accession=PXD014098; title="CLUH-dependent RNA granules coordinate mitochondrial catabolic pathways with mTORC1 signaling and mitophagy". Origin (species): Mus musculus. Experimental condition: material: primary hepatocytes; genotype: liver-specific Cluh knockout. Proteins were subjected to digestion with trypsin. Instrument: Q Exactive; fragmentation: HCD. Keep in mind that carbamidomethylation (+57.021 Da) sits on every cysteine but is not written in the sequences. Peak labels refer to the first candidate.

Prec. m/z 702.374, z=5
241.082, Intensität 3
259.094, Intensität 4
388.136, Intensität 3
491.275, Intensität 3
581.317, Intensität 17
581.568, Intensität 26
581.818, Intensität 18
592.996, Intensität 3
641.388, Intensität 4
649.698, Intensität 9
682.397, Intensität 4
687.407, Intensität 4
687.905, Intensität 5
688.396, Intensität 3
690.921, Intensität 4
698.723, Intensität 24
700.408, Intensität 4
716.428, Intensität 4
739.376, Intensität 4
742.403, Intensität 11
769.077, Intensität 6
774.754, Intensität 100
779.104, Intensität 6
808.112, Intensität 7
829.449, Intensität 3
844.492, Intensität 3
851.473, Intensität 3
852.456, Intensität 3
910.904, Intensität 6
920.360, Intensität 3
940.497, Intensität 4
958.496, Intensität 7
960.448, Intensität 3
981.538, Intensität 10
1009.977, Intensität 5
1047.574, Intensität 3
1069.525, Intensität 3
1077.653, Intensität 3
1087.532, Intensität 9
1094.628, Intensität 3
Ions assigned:
y15+++: 592.996
y17+++ +GL: 649.698
y18++ +F: 1047.574
y18+++: 698.723
y19+++ +M: 742.403
y20+++ +P: 774.754
b6+: 700.408
b7+ +E: 829.449
b8+ +E: 958.496
b9+ +E: 1087.532
b6-H2O+: 682.397
b9-H2O+: 1069.525
int. EE-H2O: 241.082
int. EE: 259.094
int. EEE: 388.136
Peptide matches:
1. LICLTVEEEVPMFGLEAIWRNGQVVGHVRR | probable
PTMs: only the fixed ones | Elemental formula: C156H251N45O43S2 | Calculated monoisotopic mass: 3506.8279 Da | Explained intensity: 55% | Backbone bonds with an ion: 9 of 29 | From protein: Sarcosine dehydrogenase, mitochondrial (Sardh, Q99LB7) | Observed mass: 3506.834 Da | Order not fixed by the main ion series: L1-V6, G14-L15, E16-R30